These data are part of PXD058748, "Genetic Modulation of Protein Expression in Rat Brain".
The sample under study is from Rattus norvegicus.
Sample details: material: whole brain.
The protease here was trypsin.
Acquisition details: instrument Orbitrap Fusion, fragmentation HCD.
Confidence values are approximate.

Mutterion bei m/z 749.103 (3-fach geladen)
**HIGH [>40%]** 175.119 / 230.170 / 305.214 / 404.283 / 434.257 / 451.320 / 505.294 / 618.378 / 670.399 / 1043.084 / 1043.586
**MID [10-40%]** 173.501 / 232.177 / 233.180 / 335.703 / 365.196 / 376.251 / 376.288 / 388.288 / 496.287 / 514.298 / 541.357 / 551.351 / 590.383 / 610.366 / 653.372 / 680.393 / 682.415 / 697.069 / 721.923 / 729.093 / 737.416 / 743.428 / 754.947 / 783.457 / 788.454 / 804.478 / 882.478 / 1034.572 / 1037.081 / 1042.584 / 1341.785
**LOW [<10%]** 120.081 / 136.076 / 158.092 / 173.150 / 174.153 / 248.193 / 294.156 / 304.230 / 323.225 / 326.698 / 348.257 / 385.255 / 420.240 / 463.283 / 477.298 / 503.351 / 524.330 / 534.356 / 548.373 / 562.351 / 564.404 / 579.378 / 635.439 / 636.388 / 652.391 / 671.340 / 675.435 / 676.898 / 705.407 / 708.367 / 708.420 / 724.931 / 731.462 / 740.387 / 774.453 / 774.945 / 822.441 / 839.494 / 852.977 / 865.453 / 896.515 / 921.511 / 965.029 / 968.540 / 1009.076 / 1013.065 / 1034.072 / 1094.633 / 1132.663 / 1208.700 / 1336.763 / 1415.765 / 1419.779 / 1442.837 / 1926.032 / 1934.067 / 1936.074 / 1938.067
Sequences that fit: {"[TMTpro]-VFEGPPK[TMTpro]PDEPLRR": "confident, 99%"}
Mods: a TMTpro tag on the N-terminus and a TMTpro tag on K7; Elemental formula: C90[13C]14H167N23[15N]4O27; Calculated monoisotopic mass: 2244.2876 Da; Matched intensity: 39%; Neutral mass: 2244.287 Da; Residues whose order the peaks leave open: P5-K7, P8-D9, P11-R13
Identified fragments: 175.12 is y1, 670.40 is y5, 404.28 is b1, 305.21 is intact tag, 783.46 is y11^2, 541.36 is y4, 376.29 is a1, 680.39 is b3, 743.43 is p-17^3, 788.45 is b9^2, 653.37 is y5-17, 682.42 is b7^2, 737.42 is b4, 551.35 is b2, 496.29 is internal EPLR, 754.95 is y10^2, 882.48 is y7, 335.70 is y5^2, 921.51 is y13^2, 774.95 is y11-17^2, 852.98 is b10^2, 524.33 is y4-17, 839.49 is internal PPK[TMTpro]PD, 865.45 is y7-17, 326.70 is y5-18^2, 968.54 is internal PPK[TMTpro]PDE, 158.09 is y1-17, 120.08 is Imm-F, 708.37 is internal PDEPLR, 774.45 is y11-18^2